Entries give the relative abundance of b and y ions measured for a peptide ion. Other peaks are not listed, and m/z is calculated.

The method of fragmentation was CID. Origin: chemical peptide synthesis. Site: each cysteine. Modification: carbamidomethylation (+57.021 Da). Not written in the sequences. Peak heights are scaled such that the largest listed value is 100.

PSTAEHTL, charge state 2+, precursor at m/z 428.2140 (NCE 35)
132.102 : 4 y1
185.092 : 27 b2
233.150 : 25 y2
285.648 : 4 y5²⁺
286.140 : 17 b3
312.143 : 13 b6²⁺
336.172 : 13 y6²⁺
357.177 : 6 b4
362.667 : 100 b7²⁺
370.208 : 15 y3
379.688 : 4 y7²⁺
486.219 : 10 b5
499.251 : 10 y4
570.288 : 21 y5
623.278 : 33 b6
671.336 : 62 y6
724.326 : 4 b7
758.368 : 33 y7

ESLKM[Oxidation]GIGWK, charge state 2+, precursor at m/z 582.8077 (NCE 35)
390.214 : 60 y3
474.770 : 60 y8²⁺
518.286 : 100 y9²⁺
560.319 : 60 y5
707.354 : 80 y6
835.449 : 40 y7
1018.503 : 40 b9

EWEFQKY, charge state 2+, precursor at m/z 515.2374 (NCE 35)
182.081 : 40 y1
293.155 : 5 y4²⁺
310.176 : 100 y2
316.129 : 6 b2
357.676 : 4 y5²⁺
424.701 : 12 b6²⁺
438.235 : 80 y3
445.172 : 2 b3
450.716 : 1 y6²⁺
585.303 : 86 y4
592.240 : 3 b4
714.346 : 28 y5
720.299 : 10 b5
848.394 : 19 b6

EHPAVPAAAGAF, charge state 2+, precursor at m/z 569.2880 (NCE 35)
166.086 : 1 y1
237.123 : 3 y2
294.145 : 3 y3
351.682 : 4 b7²⁺
365.182 : 4 y4
422.719 : 11 b9²⁺
435.199 : 3 b4
436.219 : 4 y5
451.230 : 69 b10²⁺
486.749 : 100 b11²⁺
507.256 : 2 y6
534.267 : 21 b5
604.309 : 17 y7
702.357 : 4 b7
703.377 : 3 y8
773.394 : 8 b8
774.414 : 3 y9
844.431 : 9 b9
871.467 : 2 y10
901.453 : 40 b10
972.490 : 7 b11

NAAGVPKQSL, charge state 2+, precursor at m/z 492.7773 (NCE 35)
186.087 : 14 b2
219.134 : 4 y2
257.124 : 12 b3
314.146 : 9 b4
400.237 : 2 y8²⁺
413.214 : 51 b5
427.230 : 8 b9²⁺
435.756 : 1 y9²⁺
475.287 : 7 y4
572.340 : 100 y5
671.409 : 6 y6
728.430 : 34 y7
766.421 : 6 b8
799.467 : 22 y8
853.453 : 4 b9

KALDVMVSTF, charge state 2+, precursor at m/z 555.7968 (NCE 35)
166.086 : 16 y1
267.134 : 13 y2
313.223 : 21 b3
329.683 : 2 b6²⁺
354.166 : 22 y3
379.217 : 4 b7²⁺
422.733 : 2 b8²⁺
428.250 : 6 b4
453.234 : 8 y4
473.257 : 64 b9²⁺
527.319 : 100 b5
584.275 : 17 y5
658.359 : 15 b6
683.343 : 6 y6
757.428 : 51 b7
798.370 : 14 y7
844.460 : 16 b8
911.454 : 1 y8
945.507 : 40 b9
982.491 : 3 y9